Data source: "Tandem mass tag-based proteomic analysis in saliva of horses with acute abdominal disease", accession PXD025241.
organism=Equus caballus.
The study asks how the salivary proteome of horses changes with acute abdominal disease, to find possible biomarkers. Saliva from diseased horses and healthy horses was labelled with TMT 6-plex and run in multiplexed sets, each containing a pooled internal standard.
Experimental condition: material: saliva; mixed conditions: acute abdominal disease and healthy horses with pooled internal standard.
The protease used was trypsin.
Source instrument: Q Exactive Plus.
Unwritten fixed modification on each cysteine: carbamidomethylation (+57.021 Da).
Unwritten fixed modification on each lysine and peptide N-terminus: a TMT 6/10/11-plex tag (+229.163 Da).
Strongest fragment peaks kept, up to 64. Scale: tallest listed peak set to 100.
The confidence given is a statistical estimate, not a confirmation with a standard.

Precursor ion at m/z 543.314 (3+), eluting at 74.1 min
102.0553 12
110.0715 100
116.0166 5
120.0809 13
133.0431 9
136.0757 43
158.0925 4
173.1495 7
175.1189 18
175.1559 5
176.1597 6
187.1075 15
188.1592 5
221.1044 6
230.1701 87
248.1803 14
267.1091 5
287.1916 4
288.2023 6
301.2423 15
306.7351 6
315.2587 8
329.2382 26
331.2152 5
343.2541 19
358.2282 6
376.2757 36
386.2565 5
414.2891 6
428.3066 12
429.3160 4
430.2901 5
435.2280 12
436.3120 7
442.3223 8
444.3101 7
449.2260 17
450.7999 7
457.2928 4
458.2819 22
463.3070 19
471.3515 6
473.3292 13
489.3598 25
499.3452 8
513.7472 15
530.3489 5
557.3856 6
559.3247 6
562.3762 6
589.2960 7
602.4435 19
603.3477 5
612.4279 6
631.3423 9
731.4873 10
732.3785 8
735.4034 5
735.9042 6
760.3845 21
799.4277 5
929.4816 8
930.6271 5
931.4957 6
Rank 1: IAGCEHELLK (0.99)
Modifications: only the fixed ones
Calculated mass: 1626.9169 Da
Matched intensity: 49%
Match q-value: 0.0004
Annotated peaks:
m/z 102.0553: immonium E
m/z 110.0715: immonium H
m/z 133.0431: immonium C(cam)
m/z 230.1701: cleaved tag
m/z 315.2587: a1
m/z 343.2541: b1
m/z 376.2757: y1
m/z 414.2891: b2
m/z 449.2260: b6^2
m/z 471.3515: y2-H2O
m/z 489.3598: y2
m/z 513.7472: b7^2
m/z 602.4435: y3
m/z 603.3477: a4
m/z 631.3423: b4
m/z 731.4873: y4
m/z 760.3845: b5